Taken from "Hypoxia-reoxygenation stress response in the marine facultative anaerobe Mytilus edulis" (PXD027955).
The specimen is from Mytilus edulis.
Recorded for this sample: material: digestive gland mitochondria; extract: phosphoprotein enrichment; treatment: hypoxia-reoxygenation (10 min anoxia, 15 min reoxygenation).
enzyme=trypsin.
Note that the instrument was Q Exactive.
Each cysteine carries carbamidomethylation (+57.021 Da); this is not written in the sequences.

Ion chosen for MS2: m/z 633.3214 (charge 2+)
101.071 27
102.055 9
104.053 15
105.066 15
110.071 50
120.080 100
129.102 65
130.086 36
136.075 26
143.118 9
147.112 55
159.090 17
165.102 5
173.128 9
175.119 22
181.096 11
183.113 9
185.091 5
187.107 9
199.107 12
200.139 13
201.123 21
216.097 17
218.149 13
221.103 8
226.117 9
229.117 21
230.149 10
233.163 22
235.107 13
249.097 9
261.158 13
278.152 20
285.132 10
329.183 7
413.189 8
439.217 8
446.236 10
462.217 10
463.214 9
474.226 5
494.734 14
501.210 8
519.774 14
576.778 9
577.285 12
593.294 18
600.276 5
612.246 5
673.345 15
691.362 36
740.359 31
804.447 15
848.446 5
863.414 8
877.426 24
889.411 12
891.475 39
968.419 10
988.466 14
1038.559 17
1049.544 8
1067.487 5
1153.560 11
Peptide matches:
* LFQHFSEVMK - 99%
Theoretical neutral mass: 1264.6274 Da
Error: +0.6 ppm
Explained intensity: 60%
Cleavages seen: 8 of 9
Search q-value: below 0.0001
From protein: COL6A (MEDL_61672, A0A8S3UXN4)
Location: 378-387
Neutral mass: 1264.628 Da
Annotation: 101.071 immonium Q | 102.055 immonium E | 104.053 immonium M | 110.071 immonium H | 120.080 immonium F | 129.102 y1-H2O | 130.086 y1-NH3 | 147.112 y1 | 201.123 internal EV-CO | 229.117 internal EV | 233.163 a2 | 235.107 internal FS | 261.158 b2 | 278.152 y2 | 285.132 internal HF | 413.189 internal FQH | 439.217 y7++ | 463.214 internal FSEV | 494.734 y8-NH3++ | 501.210 internal HFSE | 576.778 y9++ | 577.285 y9++ isotope | 593.294 y5 | 673.345 b5 | 740.359 y6 | 877.426 y7 | 889.411 b7 | 988.466 y8-NH3